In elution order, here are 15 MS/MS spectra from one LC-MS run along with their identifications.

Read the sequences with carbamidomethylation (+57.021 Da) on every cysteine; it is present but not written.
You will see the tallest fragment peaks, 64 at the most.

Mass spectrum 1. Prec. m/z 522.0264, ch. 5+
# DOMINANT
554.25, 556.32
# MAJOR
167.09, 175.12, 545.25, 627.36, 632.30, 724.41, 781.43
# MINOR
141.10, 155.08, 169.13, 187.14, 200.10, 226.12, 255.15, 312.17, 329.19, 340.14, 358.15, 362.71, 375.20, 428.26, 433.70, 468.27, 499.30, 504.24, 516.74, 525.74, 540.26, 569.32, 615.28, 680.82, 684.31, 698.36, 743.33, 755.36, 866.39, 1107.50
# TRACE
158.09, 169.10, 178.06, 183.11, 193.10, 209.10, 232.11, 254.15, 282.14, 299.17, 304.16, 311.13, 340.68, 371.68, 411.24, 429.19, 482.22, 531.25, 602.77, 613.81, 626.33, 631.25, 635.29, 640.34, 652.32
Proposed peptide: GYHASDDGTKCVDVNECETGVHR
Posterior probability: 90%
Modified residues: only the fixed ones
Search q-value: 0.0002
Order taken from the database: G1-H3, S5-D6, D7-C17
Explained peaks:
* 158.09 = y1-NH3
* 175.12 = y1
* 193.10 = a2
* 312.17 = y2
* 340.14 = b3-H2O
* 340.68 = y6-H2O^2
* 358.15 = b3
* 411.24 = y3
* 429.19 = b4
* 468.27 = y4
* 569.32 = y5
* 631.25 = b6
* 698.36 = y6

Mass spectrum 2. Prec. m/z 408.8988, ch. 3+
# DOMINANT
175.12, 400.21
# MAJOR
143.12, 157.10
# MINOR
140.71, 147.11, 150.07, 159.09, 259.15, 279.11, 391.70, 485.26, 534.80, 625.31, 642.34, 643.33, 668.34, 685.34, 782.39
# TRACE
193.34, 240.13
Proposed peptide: GVVGLPGQRGER
Posterior probability: 90%
Modified residues: none
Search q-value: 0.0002
Order taken from the database: G1-V2, G4-L5, P6-Q8, R9-E11
Explained peaks:
* 157.10 = b2
* 175.12 = y1
* 259.15 = y4^2
* 391.70 = y7-NH3^2
* 400.21 = y7^2
* 485.26 = y9^2
* 534.80 = y10^2
* 625.31 = internal PGQRGE
* 685.34 = y6-NH3
* 782.39 = y7-NH3

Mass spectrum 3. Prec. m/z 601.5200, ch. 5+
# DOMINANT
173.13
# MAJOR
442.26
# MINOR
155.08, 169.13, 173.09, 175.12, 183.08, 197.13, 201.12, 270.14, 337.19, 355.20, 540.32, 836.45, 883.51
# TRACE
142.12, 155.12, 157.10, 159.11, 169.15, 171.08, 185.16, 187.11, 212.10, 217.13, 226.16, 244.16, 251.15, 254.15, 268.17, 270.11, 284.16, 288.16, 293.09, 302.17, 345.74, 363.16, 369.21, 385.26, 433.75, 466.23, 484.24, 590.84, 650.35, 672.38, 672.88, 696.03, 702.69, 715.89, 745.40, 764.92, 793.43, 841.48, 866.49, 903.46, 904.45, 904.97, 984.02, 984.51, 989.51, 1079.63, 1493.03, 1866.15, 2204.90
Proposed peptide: EASITVSVLHGTHSGPSYTPVPGSTRPIR
Posterior probability: 90%
Modified residues: none
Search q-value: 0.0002
Order taken from the database: E1-H10, G11-T12, S14-P16, P20-V21, P22-R26, P27-I28
Explained peaks:
* 173.09 = a2
* 175.12 = y1
* 183.08 = b2-H2O
* 254.15 = internal VPG
* 270.11 = b3-H2O
* 270.14 = internal TVS-H2O
* 284.16 = internal SIT-H2O
* 288.16 = internal TVS
* 302.17 = internal SIT
* 385.26 = y3
* 433.75 = y8-NH3^2
* 442.26 = y8^2
* 484.24 = b5-H2O
* 540.32 = y10^2
* 590.84 = y11^2
* 672.38 = y12^2
* 672.88 = y12^2+i
* 715.89 = y13^2
* 836.45 = y16^2
* 866.49 = y8-NH3
* 883.51 = y8
* 903.46 = b18-H2O^2
* 904.97 = y17^2
* 984.02 = y19^2
* 1079.63 = y10

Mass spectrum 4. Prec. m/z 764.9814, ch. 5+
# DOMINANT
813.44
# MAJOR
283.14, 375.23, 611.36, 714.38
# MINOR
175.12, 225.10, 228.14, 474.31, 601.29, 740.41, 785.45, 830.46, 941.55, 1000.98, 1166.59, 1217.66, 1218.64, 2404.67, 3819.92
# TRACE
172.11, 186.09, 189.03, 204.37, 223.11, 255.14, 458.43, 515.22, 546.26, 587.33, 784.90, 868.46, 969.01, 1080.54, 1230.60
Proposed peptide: LSRDELVKFEPGQSYAGVVQYSHSQM[Oxidation]QEHVSLR
Posterior probability: 90%
Modified residues: oxidation on M26
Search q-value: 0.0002
Order taken from the database: L1-E5, F9-E10, P11-A16, G17-H23, S24-M26, S31-L32
Explained peaks:
* 175.12 = y1
* 186.09 = internal GQ
* 225.10 = internal SH
* 228.14 = internal VQ
* 283.14 = internal PGQ
* 375.23 = y3
* 474.31 = y4
* 601.29 = b5
* 611.36 = y5
* 714.38 = b6
* 740.41 = y6
* 784.90 = b14-H2O^2
* 785.45 = a7
* 813.44 = b7
* 868.46 = y7
* 941.55 = b8
* 1000.98 = y17^2
* 1166.59 = y10-CH4SO
* 1217.66 = b10
* 1230.60 = y10

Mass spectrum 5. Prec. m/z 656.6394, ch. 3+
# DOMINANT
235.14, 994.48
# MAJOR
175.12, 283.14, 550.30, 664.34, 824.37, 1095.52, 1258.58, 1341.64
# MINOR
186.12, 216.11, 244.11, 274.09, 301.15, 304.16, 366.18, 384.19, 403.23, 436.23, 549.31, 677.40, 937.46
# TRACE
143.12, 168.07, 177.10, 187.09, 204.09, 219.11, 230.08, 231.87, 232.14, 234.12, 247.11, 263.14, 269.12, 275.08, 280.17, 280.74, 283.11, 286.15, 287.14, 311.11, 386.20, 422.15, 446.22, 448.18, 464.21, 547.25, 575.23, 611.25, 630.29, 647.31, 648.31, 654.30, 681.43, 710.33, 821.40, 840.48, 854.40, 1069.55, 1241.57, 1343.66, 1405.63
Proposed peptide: VYDGKM[Oxidation]YTGLCNFVER
Posterior probability: 99%
Modified residues: oxidation on M6
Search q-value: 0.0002
Order taken from the database: V1-Y2, D3-K5
Explained peaks:
* 175.12 = y1
* 186.12 = internal GK
* 235.14 = a2
* 263.14 = b2
* 275.08 = internal CN
* 283.11 = internal M[Oxidation]Y-CO
* 286.15 = y2-H2O
* 287.14 = y2-NH3
* 301.15 = internal DGK
* 304.16 = y2
* 311.11 = internal M[Oxidation]Y
* 386.20 = y3-NH3
* 403.23 = y3
* 422.15 = internal CNF
* 448.18 = internal DGKM[Oxidation]
* 464.21 = internal YDGK
* 550.30 = y4
* 647.31 = y5-NH3
* 664.34 = y5
* 824.37 = y6
* 937.46 = y7
* 994.48 = y8
* 1095.52 = y9
* 1241.57 = y10-NH3
* 1258.58 = y10
* 1405.63 = y11

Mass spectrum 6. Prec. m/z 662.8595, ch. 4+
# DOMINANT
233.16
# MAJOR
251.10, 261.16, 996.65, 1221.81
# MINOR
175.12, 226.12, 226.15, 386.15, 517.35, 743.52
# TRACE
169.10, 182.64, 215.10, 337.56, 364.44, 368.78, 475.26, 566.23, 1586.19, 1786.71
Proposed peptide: FIVDYSETSPQCPKPGVILLTKR
Posterior probability: 90%
Modified residues: only the fixed ones
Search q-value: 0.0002
Order taken from the database: F1-I2, V3-D4, Y5-C12, P13-K14, P15-V17, L20-K22
Explained peaks:
* 175.12 = y1
* 215.10 = internal VD
* 226.12 = internal PQ
* 226.15 = internal PK
* 233.16 = a2
* 251.10 = internal YS
* 261.16 = b2
* 475.26 = b4
* 517.35 = y4
* 743.52 = y6
* 996.65 = y9
* 1221.81 = y11

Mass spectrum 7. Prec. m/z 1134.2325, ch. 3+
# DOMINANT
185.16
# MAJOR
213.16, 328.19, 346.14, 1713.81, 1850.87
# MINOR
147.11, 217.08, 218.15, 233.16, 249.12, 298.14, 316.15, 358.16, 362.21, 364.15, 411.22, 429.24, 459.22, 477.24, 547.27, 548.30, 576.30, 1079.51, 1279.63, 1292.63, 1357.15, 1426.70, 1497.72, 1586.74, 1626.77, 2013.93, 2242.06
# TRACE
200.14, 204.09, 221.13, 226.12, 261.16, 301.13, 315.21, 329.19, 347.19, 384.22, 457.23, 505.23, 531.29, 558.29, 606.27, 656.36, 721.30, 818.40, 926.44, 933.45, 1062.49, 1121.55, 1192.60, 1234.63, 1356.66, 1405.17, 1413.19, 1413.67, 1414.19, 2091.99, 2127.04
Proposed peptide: LVDTFLEDVKNLYHSEAFSINFRDAEEAK
Posterior probability: 99%
Modified residues: none
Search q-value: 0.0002
Order taken from the database: L1-V2, E7-D8, V9-N11, N21-F22, R23-D24, A25-E26
Explained peaks:
* 147.11 = y1
* 185.16 = a2
* 200.14 = y2-H2O
* 213.16 = b2
* 217.08 = internal DT
* 218.15 = y2
* 221.13 = internal TF-CO
* 233.16 = internal FL-CO
* 249.12 = internal TF
* 261.16 = internal FL
* 298.14 = internal VDT-H2O
* 301.13 = internal YH
* 316.15 = internal VDT
* 328.19 = b3
* 329.19 = y3-H2O
* 346.14 = internal DTF-H2O
* 347.19 = y3
* 358.16 = internal LED
* 362.21 = internal TFL
* 364.15 = internal DTF
* 411.22 = b4-H2O
* 429.24 = b4
* 457.23 = internal LEDV
* 477.24 = internal DTFL
* 505.23 = internal FLED
* 547.27 = y5
* 548.30 = a5
* 558.29 = b5-H2O
* 576.30 = b5
* 818.40 = y7
* 933.45 = b8
* 1062.49 = y9-NH3
* 1079.51 = y9
* 1192.60 = y10
* 1234.63 = y21^2
* 1279.63 = y11
* 1356.66 = y23^2
* 1357.15 = y23^2+i
* 1413.19 = y24^2
* 1426.70 = y12
* 1497.72 = y13
* 1626.77 = y14
* 1713.81 = y15
* 1850.87 = y16
* 2013.93 = y17
* 2127.04 = y18

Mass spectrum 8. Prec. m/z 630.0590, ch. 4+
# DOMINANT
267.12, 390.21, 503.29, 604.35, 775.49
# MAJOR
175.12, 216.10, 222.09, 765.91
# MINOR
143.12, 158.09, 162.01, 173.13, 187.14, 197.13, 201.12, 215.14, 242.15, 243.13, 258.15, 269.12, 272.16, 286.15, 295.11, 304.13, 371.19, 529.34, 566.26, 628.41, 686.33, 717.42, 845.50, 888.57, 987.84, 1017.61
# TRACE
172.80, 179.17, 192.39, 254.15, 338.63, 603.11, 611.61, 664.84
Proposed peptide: MYTGLCNFVERWDQLTLSQR
Posterior probability: 99%
Modified residues: only the fixed ones
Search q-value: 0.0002
Order taken from the database: M1-Y2, T3-L5, C6-F8, V9-R11, W12-D13, S18-Q19
Explained peaks:
* 158.09 = y1-NH3
* 173.13 = internal LS-CO
* 175.12 = y1
* 187.14 = internal LT-CO
* 197.13 = internal LT-H2O
* 201.12 = internal LS
* 215.14 = internal LT
* 216.10 = internal SQ
* 254.15 = internal TGL-H2O
* 267.12 = a2
* 272.16 = internal TGL
* 286.15 = y2-NH3
* 295.11 = b2
* 390.21 = y3
* 503.29 = y4
* 566.26 = b5
* 604.35 = y5
* 686.33 = b11^2
* 717.42 = y6
* 765.91 = y12^2
* 845.50 = y7
Further peaks fit a co-eluting peptide: AGIEIFVVVVGR, 2+, precursor 629.88. Ions: b3 242.15, b4 371.19, y5 529.34, y6 628.41, y7 775.49, y8 888.57, y9 1017.61

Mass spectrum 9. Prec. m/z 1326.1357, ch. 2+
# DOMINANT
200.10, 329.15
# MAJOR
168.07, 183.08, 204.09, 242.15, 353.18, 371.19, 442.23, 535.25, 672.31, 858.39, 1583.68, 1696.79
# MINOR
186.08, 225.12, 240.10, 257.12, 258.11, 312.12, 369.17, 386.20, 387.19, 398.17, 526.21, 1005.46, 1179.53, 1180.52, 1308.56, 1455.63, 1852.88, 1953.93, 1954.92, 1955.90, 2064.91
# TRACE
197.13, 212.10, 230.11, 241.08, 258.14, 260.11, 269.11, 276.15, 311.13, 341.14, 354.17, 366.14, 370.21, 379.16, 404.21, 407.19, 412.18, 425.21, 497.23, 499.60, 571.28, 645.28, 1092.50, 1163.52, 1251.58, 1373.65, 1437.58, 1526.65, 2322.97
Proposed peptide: AQELQQTGVLGAFESSFWHMQEK
Posterior probability: 99%
Modified residues: none
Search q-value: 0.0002
Order taken from the database: A1-Q2, G8-V9, E22-K23
Explained peaks:
* 183.08 = b2-NH3
* 200.10 = b2
* 212.10 = internal QT-H2O
* 230.11 = internal QT
* 240.10 = internal QE-H2O
* 242.15 = internal LQ
* 257.12 = internal QQ
* 258.11 = internal QE
* 258.14 = y2-H2O
* 260.11 = internal MQ
* 269.11 = internal HM
* 276.15 = y2
* 311.13 = b3-H2O
* 312.12 = b3-NH3
* 329.15 = b3
* 353.18 = internal QEL-H2O
* 370.21 = internal LQQ
* 371.19 = internal QEL
* 386.20 = y3-H2O
* 387.19 = y3-NH3
* 404.21 = y3
* 425.21 = b4-NH3
* 442.23 = b4
* 526.21 = internal HMQE
* 535.25 = y4
* 672.31 = y5
* 858.39 = y6
* 1005.46 = y7
* 1092.50 = y8
* 1179.53 = y9
* 1308.56 = y10
* 1455.63 = y11
* 1526.65 = y12
* 1583.68 = y13
* 1696.79 = y14
* 1852.88 = y16
* 1953.93 = y17
* 1954.92 = y17+i

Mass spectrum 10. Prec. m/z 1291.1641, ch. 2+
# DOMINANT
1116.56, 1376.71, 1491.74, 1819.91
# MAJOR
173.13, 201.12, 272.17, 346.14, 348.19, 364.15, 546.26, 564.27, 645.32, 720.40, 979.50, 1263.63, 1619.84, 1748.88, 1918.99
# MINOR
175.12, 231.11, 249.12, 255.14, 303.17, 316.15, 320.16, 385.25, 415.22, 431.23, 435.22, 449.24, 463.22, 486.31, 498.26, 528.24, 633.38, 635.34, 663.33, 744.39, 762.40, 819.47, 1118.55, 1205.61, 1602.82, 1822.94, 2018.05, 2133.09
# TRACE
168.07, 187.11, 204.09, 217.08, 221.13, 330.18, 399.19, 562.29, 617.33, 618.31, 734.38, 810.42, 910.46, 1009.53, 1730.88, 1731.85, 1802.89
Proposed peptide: SLFTDVVAEKDLFHCVSFTLPR
Posterior probability: 99%
Modified residues: only the fixed ones
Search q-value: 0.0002
Order taken from the database: S1-L2
Explained peaks:
* 173.13 = a2
* 175.12 = y1
* 187.11 = internal VS
* 201.12 = b2
* 217.08 = internal TD
* 221.13 = internal FT-CO
* 231.11 = internal FT-H2O
* 249.12 = internal FT
* 255.14 = y2-NH3
* 272.17 = y2
* 316.15 = internal TDV
* 330.18 = b3-H2O
* 346.14 = internal FTD-H2O
* 348.19 = b3
* 364.15 = internal FTD
* 385.25 = y3
* 415.22 = internal TDVV
* 431.23 = b4-H2O
* 435.22 = internal VSFT
* 449.24 = b4
* 463.22 = internal FTDV
* 486.31 = y4
* 546.26 = b5-H2O
* 564.27 = b5
* 633.38 = y5
* 635.34 = a6
* 645.32 = b6-H2O
* 663.33 = b6
* 720.40 = y6
* 744.39 = b7-H2O
* 762.40 = b7
* 810.42 = y13^2
* 819.47 = y7
* 910.46 = y15^2
* 979.50 = y8
* 1009.53 = y17^2
* 1116.56 = y9
* 1205.61 = b11
* 1263.63 = y10
* 1376.71 = y11
* 1491.74 = y12
* 1602.82 = b14
* 1619.84 = y13
* 1730.88 = y14-H2O
* 1731.85 = y14-NH3
* 1748.88 = y14
* 1802.89 = y15-NH3
* 1819.91 = y15
* 1918.99 = y16
* 2018.05 = y17
* 2133.09 = y18

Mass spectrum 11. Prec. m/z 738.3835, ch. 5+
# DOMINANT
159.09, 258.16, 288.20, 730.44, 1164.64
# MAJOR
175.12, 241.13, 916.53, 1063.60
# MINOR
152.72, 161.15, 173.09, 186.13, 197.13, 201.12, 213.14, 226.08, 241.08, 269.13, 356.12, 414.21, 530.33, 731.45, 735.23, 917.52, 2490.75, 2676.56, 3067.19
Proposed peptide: WVQLEENLGENGAWGRPHLSHLTFWSLLELR
Posterior probability: 90%
Modified residues: none
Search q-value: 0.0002
Order taken from the database: W1-Q3, L4-L22, S26-L27, L28-E29
Explained peaks:
* 159.09 = imm W
* 175.12 = y1
* 201.12 = internal LS
* 258.16 = a2
* 288.20 = y2
* 414.21 = b3
* 530.33 = y4
* 730.44 = y6
* 916.53 = y7
* 1063.60 = y8
* 1164.64 = y9

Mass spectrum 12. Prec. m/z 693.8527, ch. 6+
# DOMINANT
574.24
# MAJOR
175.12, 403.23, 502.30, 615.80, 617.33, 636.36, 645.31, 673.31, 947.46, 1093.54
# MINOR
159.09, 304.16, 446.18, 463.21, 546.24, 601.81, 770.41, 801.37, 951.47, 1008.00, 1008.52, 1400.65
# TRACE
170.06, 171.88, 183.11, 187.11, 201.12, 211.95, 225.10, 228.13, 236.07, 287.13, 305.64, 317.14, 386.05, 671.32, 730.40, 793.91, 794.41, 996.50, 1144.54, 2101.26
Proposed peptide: RCEQVQPGYFRPFLDHLIWEAEDTRGQVLDVVER
Posterior probability: 90%
Modified residues: only the fixed ones
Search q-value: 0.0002
Order taken from the database: R1-C2, P7-D15, H16-L17, W19-E20, A21-D23, T24-V28
Explained peaks:
* 159.09 = imm W
* 175.12 = y1
* 228.13 = internal QV
* 287.13 = y2-NH3
* 304.16 = y2
* 317.14 = b2
* 403.23 = y3
* 446.18 = b3
* 502.30 = y4
* 546.24 = a4
* 574.24 = b4
* 617.33 = y5
* 636.36 = y11^2
* 645.31 = a5
* 673.31 = b5
* 730.40 = y6
* 793.91 = y14^2
* 794.41 = y14^2+i
* 801.37 = b6
* 947.46 = b15^2
* 951.47 = y16^2
* 1008.00 = y17^2

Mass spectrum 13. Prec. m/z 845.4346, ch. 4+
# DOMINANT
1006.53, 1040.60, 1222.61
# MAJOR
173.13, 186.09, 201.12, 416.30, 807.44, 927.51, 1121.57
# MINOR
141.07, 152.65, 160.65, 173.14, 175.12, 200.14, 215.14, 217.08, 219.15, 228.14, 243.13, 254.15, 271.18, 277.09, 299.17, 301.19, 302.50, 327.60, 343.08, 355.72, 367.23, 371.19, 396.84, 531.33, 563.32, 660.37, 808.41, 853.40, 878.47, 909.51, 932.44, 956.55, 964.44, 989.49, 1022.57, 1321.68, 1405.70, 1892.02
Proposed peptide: VKLQELESLIANLGTGDEM[Oxidation]VTDQAFEDRLK
Posterior probability: 90%
Modified residues: oxidation on M19
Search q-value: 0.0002
Order taken from the database: V1-S8, I10-L13, G14-M19, R28-K30
Explained peaks:
* 173.13 = internal SL-CO
* 186.09 = internal AN
* 200.14 = y3-NH3^2
* 201.12 = internal SL
* 215.14 = internal EL-CO
* 217.08 = internal ES
* 228.14 = internal NL
* 243.13 = internal EL
* 277.09 = internal EM[Oxidation]
* 299.17 = internal IAN
* 371.19 = internal LQE
* 416.30 = y3
* 531.33 = y4
* 660.37 = y5
* 807.44 = y6
* 878.47 = y7
* 909.51 = b8-H2O
* 927.51 = b8
* 932.44 = y17-CH4SO^2
* 964.44 = y17^2
* 1006.53 = y8
* 1040.60 = b9
* 1121.57 = y9
* 1222.61 = y10
* 1321.68 = y11

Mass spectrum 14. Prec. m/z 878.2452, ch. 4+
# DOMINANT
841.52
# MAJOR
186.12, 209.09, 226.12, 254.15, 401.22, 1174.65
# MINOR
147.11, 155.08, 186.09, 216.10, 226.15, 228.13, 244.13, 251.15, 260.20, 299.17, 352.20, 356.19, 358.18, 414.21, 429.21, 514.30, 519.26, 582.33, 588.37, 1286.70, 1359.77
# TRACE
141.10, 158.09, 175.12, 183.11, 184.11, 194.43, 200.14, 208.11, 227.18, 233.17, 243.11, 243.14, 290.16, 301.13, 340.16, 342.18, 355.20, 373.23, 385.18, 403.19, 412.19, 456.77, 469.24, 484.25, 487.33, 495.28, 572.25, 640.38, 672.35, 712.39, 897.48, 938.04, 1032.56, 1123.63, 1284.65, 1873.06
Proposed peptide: DKNALQNIILYHLTPGVFIGKGFEPGVTNILK
Posterior probability: 90%
Modified residues: none
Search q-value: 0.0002
Order taken from the database: D1-K2, L5-I8, L13-T14, P15-I19, G20-K21, G22-E24, P25-V27, N29-I30
Explained peaks:
* 147.11 = y1
* 155.08 = internal PG
* 158.09 = internal NA-CO
* 186.09 = internal NA
* 186.12 = internal GK
* 200.14 = internal NI-CO
* 216.10 = internal TN
* 226.12 = b2-H2O
* 227.18 = internal II
* 228.13 = internal NI
* 243.11 = internal QN
* 243.14 = internal KN
* 244.13 = b2
* 251.15 = internal HL
* 254.15 = internal PGV
* 260.20 = y2
* 299.17 = internal NAL
* 301.13 = internal YH
* 340.16 = b3-H2O
* 352.20 = internal HLT
* 355.20 = internal TPGV
* 356.19 = internal LQN
* 358.18 = b3
* 401.22 = internal PGVF
* 412.19 = b4-NH3
* 414.21 = internal LYH
* 429.21 = b4
* 487.33 = y4
* 514.30 = internal PGVFI
* 582.33 = internal PGVTNI
* 588.37 = y5
* 712.39 = b12^2
* 841.52 = y8
* 897.48 = b8
* 1123.63 = b10
* 1174.65 = y11
* 1286.70 = b11
* 1359.77 = y13
* 1873.06 = y18

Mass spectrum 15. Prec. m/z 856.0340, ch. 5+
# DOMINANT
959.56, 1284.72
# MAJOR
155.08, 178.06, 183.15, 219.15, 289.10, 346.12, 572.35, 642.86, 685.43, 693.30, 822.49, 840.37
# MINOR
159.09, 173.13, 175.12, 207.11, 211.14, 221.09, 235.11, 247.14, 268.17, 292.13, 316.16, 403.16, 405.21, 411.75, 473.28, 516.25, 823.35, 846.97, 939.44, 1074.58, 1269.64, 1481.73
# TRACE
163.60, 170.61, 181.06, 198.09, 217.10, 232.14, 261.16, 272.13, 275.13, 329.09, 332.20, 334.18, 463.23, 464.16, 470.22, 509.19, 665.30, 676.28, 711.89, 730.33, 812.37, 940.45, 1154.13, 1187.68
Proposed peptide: CQGYALFVFSLGPIWDDKELEDLASHPLDHHLVQLGR
Posterior probability: 99%
Modified residues: only the fixed ones
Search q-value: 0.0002
Order taken from the database: C1-Q2, A5-L6, F9-D17, K18-D22, L23-H26, Q34-L35
Explained peaks:
* 155.08 = internal GP
* 159.09 = imm W
* 175.12 = y1
* 183.15 = internal PI-CO
* 207.11 = internal YA-CO
* 211.14 = internal PI
* 219.15 = internal FV-CO
* 221.09 = internal GY
* 232.14 = y2
* 235.11 = internal YA
* 247.14 = internal FV
* 261.16 = internal LF
* 268.17 = internal LGP
* 275.13 = internal HH
* 289.10 = b2
* 292.13 = internal GYA
* 316.16 = internal VFS-H2O
* 329.09 = b3-NH3
* 332.20 = internal ALF
* 334.18 = internal VFS
* 346.12 = b3
* 405.21 = internal GYAL
* 411.75 = y7^2
* 463.23 = internal HPLD
* 473.28 = y4
* 509.19 = b4
* 572.35 = y5
* 642.86 = y11^2
* 665.30 = a6
* 676.28 = b6-NH3
* 685.43 = y6
* 693.30 = b6
* 822.49 = y7
* 823.35 = b7-NH3
* 840.37 = b7
* 846.97 = y15^2
* 939.44 = b8
* 959.56 = y8
* 1074.58 = y9
* 1154.13 = y20^2
* 1187.68 = y10
* 1284.72 = y11

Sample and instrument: Sample: Homo sapiens. The sample was digested using trypsin. Instrument: Q Exactive (fragmentation by HCD).